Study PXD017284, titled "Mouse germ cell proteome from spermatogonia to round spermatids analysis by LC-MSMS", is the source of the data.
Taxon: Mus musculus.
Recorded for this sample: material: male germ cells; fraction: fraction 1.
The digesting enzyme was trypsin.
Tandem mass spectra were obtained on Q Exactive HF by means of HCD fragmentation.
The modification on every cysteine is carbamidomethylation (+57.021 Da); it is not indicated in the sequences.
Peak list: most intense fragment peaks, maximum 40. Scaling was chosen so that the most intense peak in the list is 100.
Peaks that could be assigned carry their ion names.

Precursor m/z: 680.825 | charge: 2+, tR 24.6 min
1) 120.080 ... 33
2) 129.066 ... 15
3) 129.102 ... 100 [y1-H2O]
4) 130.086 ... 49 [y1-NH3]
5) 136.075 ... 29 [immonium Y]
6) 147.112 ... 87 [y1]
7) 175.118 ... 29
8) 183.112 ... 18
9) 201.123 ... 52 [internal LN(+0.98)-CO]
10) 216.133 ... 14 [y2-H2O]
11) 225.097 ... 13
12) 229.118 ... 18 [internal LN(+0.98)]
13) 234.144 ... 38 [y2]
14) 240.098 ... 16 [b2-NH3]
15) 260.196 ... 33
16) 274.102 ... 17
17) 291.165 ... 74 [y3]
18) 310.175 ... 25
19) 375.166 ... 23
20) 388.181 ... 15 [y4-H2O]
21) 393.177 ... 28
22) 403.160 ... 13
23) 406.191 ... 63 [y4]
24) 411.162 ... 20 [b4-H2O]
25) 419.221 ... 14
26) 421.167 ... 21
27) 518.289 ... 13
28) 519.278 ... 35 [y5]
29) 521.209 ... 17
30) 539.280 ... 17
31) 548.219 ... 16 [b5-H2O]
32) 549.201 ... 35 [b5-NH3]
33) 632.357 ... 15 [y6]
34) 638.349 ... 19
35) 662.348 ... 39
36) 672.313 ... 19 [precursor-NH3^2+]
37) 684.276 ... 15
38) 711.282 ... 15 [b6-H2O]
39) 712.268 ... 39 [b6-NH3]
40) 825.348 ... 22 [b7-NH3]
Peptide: QQGDHYILN(+0.98)GSK
Reliability: 0.99
Other candidates: nothing close
Modifications: deamidation on N9; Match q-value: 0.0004; Source protein: Isobutyryl-CoA dehydrogenase, mitochondrial (Acad8, Q9D7B6); Location: 176-187; Species: Mus musculus; Observed mass: 1359.635 Da; Order not shown by the fragments: Q1-Y6